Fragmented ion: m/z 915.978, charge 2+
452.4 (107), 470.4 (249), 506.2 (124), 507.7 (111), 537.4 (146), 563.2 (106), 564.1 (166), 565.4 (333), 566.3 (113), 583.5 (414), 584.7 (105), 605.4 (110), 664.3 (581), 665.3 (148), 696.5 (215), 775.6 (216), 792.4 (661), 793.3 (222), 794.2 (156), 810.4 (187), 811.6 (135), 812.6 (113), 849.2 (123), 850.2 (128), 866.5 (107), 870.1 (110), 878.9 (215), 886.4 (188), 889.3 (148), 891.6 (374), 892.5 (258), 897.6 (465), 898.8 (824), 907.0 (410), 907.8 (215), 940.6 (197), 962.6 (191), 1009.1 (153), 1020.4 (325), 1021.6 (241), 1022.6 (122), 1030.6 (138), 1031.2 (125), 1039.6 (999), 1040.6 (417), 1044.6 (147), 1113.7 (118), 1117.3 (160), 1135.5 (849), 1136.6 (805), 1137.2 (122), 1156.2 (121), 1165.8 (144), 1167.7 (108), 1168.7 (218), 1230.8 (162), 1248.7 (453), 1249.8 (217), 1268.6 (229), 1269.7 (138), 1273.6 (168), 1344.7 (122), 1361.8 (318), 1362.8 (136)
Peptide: N(deam)GIALLIDEVQTGGGSTGK (prob. 0.95)
Modified residues: deamidation on N1 | Elemental formula: C77H131N21O30 | Calculated monoisotopic mass: 1829.9371 Da | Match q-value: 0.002 | Order not fixed by the main ion series: N1-L5, G14-K19
What each peak is:
452.4 107 b5-H2O
470.4 249 b5
506.2 124 y6
507.7 111 ?
537.4 146 ?
563.2 106 y7
564.1 166 ?
565.4 333 b6-H2O
566.3 113 ?
583.5 414 b6
584.7 105 ?
605.4 110 ?
664.3 581 y8
665.3 148 y8+i
696.5 215 b7
775.6 216 ?
792.4 661 y9
793.3 222 y9+i
794.2 156 ?
810.4 187 ?
811.6 135 ?
812.6 113 ?
849.2 123 ?
850.2 128 ?
866.5 107 ?
870.1 110 ?
878.9 215 ?
886.4 188 ?
889.3 148 ?
891.6 374 y10
892.5 258 y10+i
897.6 465 ?
898.8 824 ?
907.0 410 precursor-H2O(2+)
907.8 215 ?
940.6 197 b9
962.6 191 ?
1009.1 153 ?
1020.4 325 y11
1021.6 241 ?
1022.6 122 ?
1030.6 138 ?
1031.2 125 ?
1039.6 999 b10
1040.6 417 b10+i
1044.6 147 ?
1113.7 118 ?
1117.3 160 ?
1135.5 849 y12
1136.6 805 ?
1137.2 122 ?
1156.2 121 ?
1165.8 144 ?
1167.7 108 b11
1168.7 218 ?
1230.8 162 ?
1248.7 453 y13
1249.8 217 y13+i
1268.6 229 b12
1269.7 138 b12+i
1273.6 168 ?
1344.7 122 ?
1361.8 318 y14
1362.8 136 y14+i

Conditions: Origin (species): Drosophila melanogaster. The sample: material: embryo nuclear extract; time: 12 to 24 h embryos; treatment: bait Ez and Jarid2 (split-tag); genotype: split-tag transgenic line; method: split-tag affinity purification. The protein sample was treated with trypsin for digestion. Fragmented using CID. Fragment masses are of low resolution, good to about 0.5 m/z.